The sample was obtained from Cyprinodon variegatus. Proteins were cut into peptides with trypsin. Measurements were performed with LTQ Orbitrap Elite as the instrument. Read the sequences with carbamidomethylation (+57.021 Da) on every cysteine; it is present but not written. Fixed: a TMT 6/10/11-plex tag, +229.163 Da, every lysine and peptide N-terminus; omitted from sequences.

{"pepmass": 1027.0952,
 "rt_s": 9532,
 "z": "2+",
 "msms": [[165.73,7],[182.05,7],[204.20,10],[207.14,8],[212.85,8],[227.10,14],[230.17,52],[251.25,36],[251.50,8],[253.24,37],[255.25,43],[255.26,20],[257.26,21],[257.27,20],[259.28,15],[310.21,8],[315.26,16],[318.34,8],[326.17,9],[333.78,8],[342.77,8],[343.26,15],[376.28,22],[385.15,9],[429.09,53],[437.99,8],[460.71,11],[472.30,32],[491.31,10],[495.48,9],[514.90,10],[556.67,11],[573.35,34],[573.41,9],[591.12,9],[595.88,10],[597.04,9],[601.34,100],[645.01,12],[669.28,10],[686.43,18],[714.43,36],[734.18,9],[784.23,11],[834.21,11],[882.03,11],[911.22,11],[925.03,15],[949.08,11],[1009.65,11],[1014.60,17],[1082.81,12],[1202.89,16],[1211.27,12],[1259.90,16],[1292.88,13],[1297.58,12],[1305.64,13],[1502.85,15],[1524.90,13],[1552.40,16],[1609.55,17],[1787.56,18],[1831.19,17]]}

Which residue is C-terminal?
K, that is, lysine.

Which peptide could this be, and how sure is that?
IEEIPEVPLVVDDK
Estimated probability: 99%

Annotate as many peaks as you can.
230.17: tag ion, 310.21: int. VPL, 315.26: a1, 326.17: int. PEV, 343.26: b1, 376.28: y1, 472.30: b2, 491.31: y2, 573.35: a3, 601.34: b3, 686.43: a4, 714.43: b4, 1014.60: y7